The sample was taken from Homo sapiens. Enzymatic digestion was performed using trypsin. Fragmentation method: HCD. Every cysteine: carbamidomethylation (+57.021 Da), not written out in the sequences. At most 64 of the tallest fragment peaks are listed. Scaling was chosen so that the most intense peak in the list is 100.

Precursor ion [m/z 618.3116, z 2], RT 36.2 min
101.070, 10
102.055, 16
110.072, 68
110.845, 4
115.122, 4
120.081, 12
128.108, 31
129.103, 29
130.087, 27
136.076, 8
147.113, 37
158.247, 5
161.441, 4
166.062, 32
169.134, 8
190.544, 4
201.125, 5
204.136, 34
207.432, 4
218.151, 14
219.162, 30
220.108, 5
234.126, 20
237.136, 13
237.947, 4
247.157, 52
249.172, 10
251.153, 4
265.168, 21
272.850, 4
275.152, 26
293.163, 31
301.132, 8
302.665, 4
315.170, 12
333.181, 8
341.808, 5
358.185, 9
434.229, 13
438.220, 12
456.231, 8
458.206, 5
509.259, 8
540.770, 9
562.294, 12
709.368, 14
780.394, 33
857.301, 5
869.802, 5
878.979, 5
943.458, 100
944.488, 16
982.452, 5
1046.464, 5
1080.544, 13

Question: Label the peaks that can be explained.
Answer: 147.113 -> y1 | 204.136 -> y2 | 333.181 -> y3 | 434.229 -> y4 | 562.294 -> y5 | 709.368 -> y6 | 780.394 -> y7 | 943.458 -> y8 | 540.770 -> y9^2+ | 293.163 -> b2 | 456.231 -> b3 | 129.103 -> y1-H2O | 130.087 -> y1-NH3 | 315.170 -> y3-H2O | 275.152 -> b2-H2O | 438.220 -> b3-H2O | 509.259 -> b4-H2O | 128.108 -> a1 | 265.168 -> a2 | 301.132 -> internal HY | 101.070 -> immonium Q | 102.055 -> immonium E | 110.072 -> immonium H | 120.081 -> immonium F | 136.076 -> immonium Y

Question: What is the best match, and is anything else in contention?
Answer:
  [Acetyl]-LHYAFQTEGK, 0.90